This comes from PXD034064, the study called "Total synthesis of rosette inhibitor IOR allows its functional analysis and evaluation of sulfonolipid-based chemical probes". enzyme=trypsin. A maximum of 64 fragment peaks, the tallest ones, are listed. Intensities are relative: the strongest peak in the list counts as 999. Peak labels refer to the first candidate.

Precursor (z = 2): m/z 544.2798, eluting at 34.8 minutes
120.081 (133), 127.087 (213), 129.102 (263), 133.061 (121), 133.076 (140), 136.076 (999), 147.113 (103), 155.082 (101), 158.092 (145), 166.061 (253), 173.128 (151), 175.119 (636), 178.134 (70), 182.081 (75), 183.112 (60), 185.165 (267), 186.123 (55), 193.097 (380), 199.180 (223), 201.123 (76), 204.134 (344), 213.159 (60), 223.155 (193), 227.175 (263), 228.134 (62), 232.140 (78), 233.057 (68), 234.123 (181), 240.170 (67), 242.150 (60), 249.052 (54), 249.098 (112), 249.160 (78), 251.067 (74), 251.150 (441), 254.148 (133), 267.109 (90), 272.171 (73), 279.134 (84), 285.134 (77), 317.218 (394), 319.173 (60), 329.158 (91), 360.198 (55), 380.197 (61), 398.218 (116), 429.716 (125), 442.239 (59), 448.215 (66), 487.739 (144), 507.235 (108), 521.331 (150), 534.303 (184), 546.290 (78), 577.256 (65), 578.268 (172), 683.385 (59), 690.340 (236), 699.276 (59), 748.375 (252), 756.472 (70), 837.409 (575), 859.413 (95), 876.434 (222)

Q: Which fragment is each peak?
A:
175.119  y1 +R
232.140  y2 +G
319.173  y3 +S
448.215  y4 +E
577.256  y5 +E
690.340  y6 +I
837.409  y7 +F
487.739  y8^2+ +H
251.150  b2 +LH
398.218  b3 +F
158.092  y1-NH3
223.155  a2
120.081  imm. F

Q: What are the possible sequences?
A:
- LHFIEESGR (99%)
Further peaks fit a co-eluting peptide: RGDIIQLNR [z=2] - b3 329.158, b4 442.239, b6 683.385, y6 756.472